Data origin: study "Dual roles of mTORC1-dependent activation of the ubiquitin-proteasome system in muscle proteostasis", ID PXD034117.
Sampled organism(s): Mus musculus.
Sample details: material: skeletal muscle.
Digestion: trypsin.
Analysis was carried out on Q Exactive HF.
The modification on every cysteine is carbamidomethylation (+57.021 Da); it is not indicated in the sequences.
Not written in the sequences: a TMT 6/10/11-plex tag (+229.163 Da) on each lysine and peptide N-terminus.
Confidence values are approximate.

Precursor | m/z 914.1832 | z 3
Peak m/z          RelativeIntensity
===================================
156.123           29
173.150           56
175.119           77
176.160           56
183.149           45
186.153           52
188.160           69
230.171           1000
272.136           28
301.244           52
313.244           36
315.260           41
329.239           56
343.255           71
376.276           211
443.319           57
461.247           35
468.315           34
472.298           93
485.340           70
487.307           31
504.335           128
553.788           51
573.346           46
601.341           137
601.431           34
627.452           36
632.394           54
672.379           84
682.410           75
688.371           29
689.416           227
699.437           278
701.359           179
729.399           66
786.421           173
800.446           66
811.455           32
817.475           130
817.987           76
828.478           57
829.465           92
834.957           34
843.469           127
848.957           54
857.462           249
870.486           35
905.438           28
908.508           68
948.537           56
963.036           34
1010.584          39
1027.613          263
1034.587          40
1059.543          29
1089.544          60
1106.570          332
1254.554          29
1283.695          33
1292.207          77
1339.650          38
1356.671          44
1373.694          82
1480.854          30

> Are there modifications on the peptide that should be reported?
No, none to report.

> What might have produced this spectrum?
1) VRVDEYDYSKPIQGQQK, 99%

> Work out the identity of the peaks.
376.276 y1+ +K, 504.335 y2+ +Q, 632.394 y3+ +Q, 689.416 y4+ +G, 817.475 y5+ +Q, 1027.613 y7+ +PI, 817.987 y10++ +YSK, 329.239 b1+ +V, 485.340 b2+ +R, 699.437 b4+ +VD, 828.478 b5+ +E, 1106.570 b7+ +YD, 553.788 b7++, 1356.671 b9+ +YS, 857.462 b10++ +K, 487.307 y2-NH3+, 800.446 y5-NH3+, 1010.584 y7-NH3+, 468.315 b2-NH3+, 682.410 b4-NH3+, 811.455 b5-NH3+, 1089.544 b7-NH3+, 1339.650 b9-NH3+, 848.957 b10-NH3++, 301.244 a1+, 908.508 p-NH3+++, 230.171 tag ion

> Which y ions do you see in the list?
y1, y2, y3, y4, y5, y7 and y10.

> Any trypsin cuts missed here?
Yes, 1; the enzyme did not cut after R2.